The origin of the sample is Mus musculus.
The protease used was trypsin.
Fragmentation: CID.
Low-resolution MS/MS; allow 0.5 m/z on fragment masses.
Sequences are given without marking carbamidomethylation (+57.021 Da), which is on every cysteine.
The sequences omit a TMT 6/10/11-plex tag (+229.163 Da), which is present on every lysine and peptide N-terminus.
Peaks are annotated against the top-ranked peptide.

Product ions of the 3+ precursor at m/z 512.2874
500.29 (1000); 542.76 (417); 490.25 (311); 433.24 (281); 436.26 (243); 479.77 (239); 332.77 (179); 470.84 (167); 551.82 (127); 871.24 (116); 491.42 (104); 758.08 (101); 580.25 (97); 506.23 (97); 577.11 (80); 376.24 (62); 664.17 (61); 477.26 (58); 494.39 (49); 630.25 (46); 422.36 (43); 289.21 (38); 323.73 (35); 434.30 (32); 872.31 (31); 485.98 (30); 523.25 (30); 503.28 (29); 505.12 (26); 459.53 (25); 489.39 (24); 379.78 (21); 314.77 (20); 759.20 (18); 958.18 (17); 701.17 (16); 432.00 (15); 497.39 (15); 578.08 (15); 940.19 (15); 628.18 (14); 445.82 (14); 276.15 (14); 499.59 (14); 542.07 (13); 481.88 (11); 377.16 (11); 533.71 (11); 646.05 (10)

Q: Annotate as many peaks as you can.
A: 376.24 -> y1 +K, 433.24 -> y2 +G, 490.25 -> y3 +G, 577.11 -> y4 +S, 289.21 -> y4²⁺, 664.17 -> y5 +S, 332.77 -> y5²⁺, 758.08 -> b5, 379.78 -> b5²⁺, 871.24 -> b6 +I, 436.26 -> b6²⁺, 479.77 -> b7²⁺ +S, 523.25 -> b8²⁺ +S, 551.82 -> b9²⁺ +G, 580.25 -> b10²⁺ +G, 470.84 -> b7-H2O²⁺, 542.76 -> b9-H2O²⁺, 506.23 -> precursor-H2O³⁺, 377.16 -> y1 isotope, 434.30 -> y2 isotope, 491.42 -> y3 isotope, 578.08 -> y4 isotope, 759.20 -> b5 isotope, 872.31 -> b6 isotope

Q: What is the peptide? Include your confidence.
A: VQDEGISSGGK
Probability correct: 0.99

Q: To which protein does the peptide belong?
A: Reticulon-3 (Rtn3, Q9ES97), residues 697 to 707.

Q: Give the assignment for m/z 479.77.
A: m/z 479.77 is assigned as b7²⁺, that is, the first 7 residues (VQDEGIS), charge 2+.